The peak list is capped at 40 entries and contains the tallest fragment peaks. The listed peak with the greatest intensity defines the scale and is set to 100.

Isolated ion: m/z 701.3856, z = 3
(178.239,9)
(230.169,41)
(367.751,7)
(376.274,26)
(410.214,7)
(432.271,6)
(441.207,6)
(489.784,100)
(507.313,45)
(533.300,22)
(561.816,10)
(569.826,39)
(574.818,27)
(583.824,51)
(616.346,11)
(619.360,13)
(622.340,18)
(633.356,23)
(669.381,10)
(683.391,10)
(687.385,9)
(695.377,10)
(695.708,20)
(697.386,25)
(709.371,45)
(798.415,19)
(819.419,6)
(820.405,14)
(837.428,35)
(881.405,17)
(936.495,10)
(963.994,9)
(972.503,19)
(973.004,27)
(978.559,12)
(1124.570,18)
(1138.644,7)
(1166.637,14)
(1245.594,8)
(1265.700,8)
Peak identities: y1+ +K(+229.16) = 376.274 | y2+ +M = 507.313 | y3+ +D = 622.340 | y4+ +S = 709.371 | y5+ +Q = 837.428 | y6+ +V = 936.495 | y8+ +ST = 1124.570 | b2++ +(+229.16)-K(+229.16)F = 367.751 | b3++ +E = 432.271 | b4+ +D = 978.559 | b4++ = 489.784 | b5++ +S = 533.300 | b6+ +T = 1166.637 | b6++ = 583.824 | b7+ +V = 1265.700 | b7++ = 633.356 | b8++ +Q = 697.386 | b10++ +SD = 798.415 | y5-H2O+ = 819.419 | y5-NH3+ = 820.405 | y5-H2O++ = 410.214 | b6-H2O++ = 574.818 | a6+ = 1138.644 | parent-H2O+++ = 695.377 | parent-NH3+++ = 695.708 | tag ion = 230.169
Assignment: (+229.16)-K(+229.16)FEDSTVQSDMK(+229.16) [99%]
Molecular formula: C83[13C]12H155N18[15N]3O29S
Theoretical neutral mass: 2101.1334 Da
Precursor mass error: +0.8 ppm
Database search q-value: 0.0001
Protein's organism: Felis catus
Precursor neutral mass: 2101.135 Da
Residues the ladder does not order: K1-F2

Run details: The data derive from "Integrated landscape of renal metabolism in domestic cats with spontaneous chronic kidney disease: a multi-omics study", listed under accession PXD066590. Source organism: Felis catus. Recorded for this sample: material: kidney medulla. Enzyme: trypsin. The data come from Orbitrap Fusion Lumos.